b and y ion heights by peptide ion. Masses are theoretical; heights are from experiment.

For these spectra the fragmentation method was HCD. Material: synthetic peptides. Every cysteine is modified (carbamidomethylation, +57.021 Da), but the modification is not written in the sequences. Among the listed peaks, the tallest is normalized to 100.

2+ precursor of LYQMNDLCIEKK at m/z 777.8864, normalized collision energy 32
147.113 = 28 y1;
275.208 = 53 y2;
277.155 = 57 b2;
395.728 = 3 y6++;
404.250 = 33 y3;
405.213 = 67 b3;
453.242 = 1 y7++;
510.263 = 3 y8++;
517.334 = 25 y4;
536.254 = 5 b4;
575.783 = 9 y9++;
639.813 = 27 y10++;
677.365 = 44 y5;
721.344 = 28 y11++;
765.324 = 5 b6;
790.449 = 46 y6;
878.408 = 3 b7;
905.476 = 29 y7;
1019.519 = 73 y8;
1038.438 = 3 b8;
1150.559 = 100 y9;
1278.618 = 41 y10;
1441.681 = 5 y11

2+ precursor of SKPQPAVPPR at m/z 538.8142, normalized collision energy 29
175.119 = 5 y1;
216.134 = 15 b2;
318.695 = 9 y6++;
369.224 = 12 y3;
431.251 = 59 y8++;
441.246 = 3 b4;
495.298 = 5 y9++;
539.330 = 26 y5;
636.383 = 100 y6;
708.404 = 3 b7;
764.441 = 5 y7;
861.494 = 55 y8

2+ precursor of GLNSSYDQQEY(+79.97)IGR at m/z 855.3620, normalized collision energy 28
171.113 = 23 b2;
175.119 = 10 y1;
232.140 = 46 y2;
285.156 = 23 b3;
345.224 = 33 y3;
372.188 = 14 b4;
459.220 = 6 b5;
544.724 = 3 y8++;
588.254 = 40 y4;
622.283 = 6 b6;
626.256 = 6 y9++;
669.772 = 7 y10++;
713.288 = 7 y11++;
717.297 = 39 y5;
737.310 = 2 b7;
770.309 = 8 y12++;
845.355 = 12 y6;
865.369 = 3 b8;
973.414 = 12 y7;
1088.441 = 100 y8;
1251.504 = 79 y9;
1338.536 = 58 y10;
1425.568 = 37 y11;
1539.611 = 11 y12

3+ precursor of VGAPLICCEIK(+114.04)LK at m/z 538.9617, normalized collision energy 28
147.113 = 8 y1;
157.097 = 38 b2;
228.134 = 16 b3;
260.197 = 10 y2;
308.213 = 2 y4++;
325.187 = 3 b4;
438.271 = 23 b5;
452.750 = 4 y6++;
502.335 = 25 y3;
532.765 = 21 y7++;
551.355 = 16 b6;
589.307 = 8 y8++;
615.419 = 21 y4;
645.849 = 3 y9++;
694.375 = 100 y10++;
711.386 = 3 b7;
729.894 = 14 y11++;
744.461 = 13 y5;
758.405 = 17 y12++;
904.492 = 19 y6;
1000.459 = 2 b9;
1064.523 = 19 y7;
1177.607 = 7 y8;
1290.691 = 2 y9

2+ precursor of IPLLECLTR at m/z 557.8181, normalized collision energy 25
211.144 = 11 b2;
276.167 = 1 y2;
324.228 = 7 b3;
437.312 = 2 b4;
452.750 = 3 y7++;
501.276 = 100 y8++;
549.281 = 4 y4;
566.355 = 1 b5;
678.324 = 9 y5;
791.408 = 11 y6;
904.492 = 11 y7;
1001.545 = 6 y8

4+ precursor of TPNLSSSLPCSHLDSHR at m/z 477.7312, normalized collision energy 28
175.119 = 4 y1;
199.108 = 1 b2;
313.151 = 1 b3;
370.170 = 25 y9+++;
382.694 = 3 y6++;
399.210 = 7 y3;
426.235 = 6 b4;
506.225 = 14 y8++;
513.267 = 4 b5;
514.237 = 6 y4;
554.751 = 100 y9++;
600.299 = 2 b6;
611.293 = 2 y10++;
627.321 = 5 y5;
687.331 = 9 b7;
764.380 = 5 y6;
851.412 = 9 y7;
1011.443 = 3 y8

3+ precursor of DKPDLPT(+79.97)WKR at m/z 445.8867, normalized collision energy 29
175.119 = 74 y1;
244.129 = 82 b2;
245.150 = 30 y3++;
303.214 = 45 y2;
341.182 = 9 b3;
384.184 = 30 y5++;
440.726 = 33 y6++;
456.209 = 64 b4;
489.293 = 100 y3;
546.766 = 91 y8++;
569.293 = 64 b5;
767.360 = 40 y5;
880.444 = 17 y6;
995.471 = 11 y7

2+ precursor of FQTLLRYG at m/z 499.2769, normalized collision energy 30
239.103 = 3 y2;
276.134 = 27 b2;
311.190 = 1 y5++;
377.182 = 5 b3;
395.204 = 9 y3;
490.266 = 5 b4;
508.288 = 18 y4;
621.372 = 19 y5;
722.420 = 100 y6;
759.451 = 2 b6;
850.478 = 5 y7

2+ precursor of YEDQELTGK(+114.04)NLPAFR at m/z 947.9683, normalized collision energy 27
175.119 = 10 y1;
293.113 = 11 b2;
322.187 = 7 y2;
393.224 = 6 y3;
408.140 = 9 b3;
490.277 = 100 y4;
536.199 = 10 b4;
559.309 = 2 y9++;
603.361 = 15 y5;
615.851 = 2 y10++;
665.241 = 19 b5;
680.373 = 2 y11++;
717.404 = 27 y6;
744.402 = 4 y12++;
778.325 = 10 b6;
801.915 = 16 y13++;
866.437 = 5 y14++;
879.373 = 7 b7;
936.395 = 3 b8;
959.542 = 12 y7;
1016.564 = 60 y8;
1117.611 = 71 y9;
1178.532 = 7 b9;
1230.695 = 39 y10;
1292.575 = 4 b10;
1359.738 = 18 y11;
1405.659 = 16 b11;
1487.797 = 3 y12;
1502.712 = 1 b12;
1573.749 = 1 b13;
1602.823 = 4 y13;
1720.818 = 2 b14

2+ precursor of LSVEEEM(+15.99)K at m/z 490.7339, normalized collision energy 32
147.113 = 12 y1;
201.123 = 78 b2;
294.148 = 36 y2;
300.192 = 2 b3;
390.676 = 11 y6++;
423.191 = 14 y3;
429.234 = 2 b4;
552.233 = 39 y4;
681.276 = 82 y5;
780.344 = 80 y6;
867.376 = 100 y7

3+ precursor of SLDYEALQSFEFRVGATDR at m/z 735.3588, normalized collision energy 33
175.119 = 33 y1;
201.123 = 33 b2;
290.146 = 2 y2;
316.150 = 47 b3;
387.714 = 1 y7++;
391.194 = 2 y3;
461.249 = 14 y8++;
462.231 = 2 y4;
519.252 = 9 y5;
525.770 = 5 y9++;
599.304 = 9 y10++;
608.256 = 2 b5;
618.321 = 6 y6;
642.820 = 31 y11++;
679.293 = 2 b6;
706.849 = 43 y12++;
763.392 = 58 y13++;
798.910 = 100 y14++;
863.431 = 70 y15++;
921.490 = 3 y8;
944.963 = 59 y16++;
1002.477 = 88 y17++

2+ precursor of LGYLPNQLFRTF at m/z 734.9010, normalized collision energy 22
267.134 = 4 y2;
334.176 = 61 b3;
423.235 = 12 y3;
447.260 = 26 b4;
511.775 = 29 y8++;
544.313 = 2 b5;
568.317 = 18 y9++;
570.303 = 10 y4;
601.838 = 7 b10++;
649.848 = 6 y10++;
652.362 = 11 b11++;
658.356 = 1 b6;
678.359 = 3 y11++;
683.388 = 6 y5;
786.414 = 3 b7;
811.446 = 2 y6;
899.499 = 4 b8;
925.489 = 3 y7;
1022.542 = 100 y8;
1046.567 = 4 b9;
1135.626 = 7 y9;
1202.668 = 2 b10;
1355.711 = 1 y11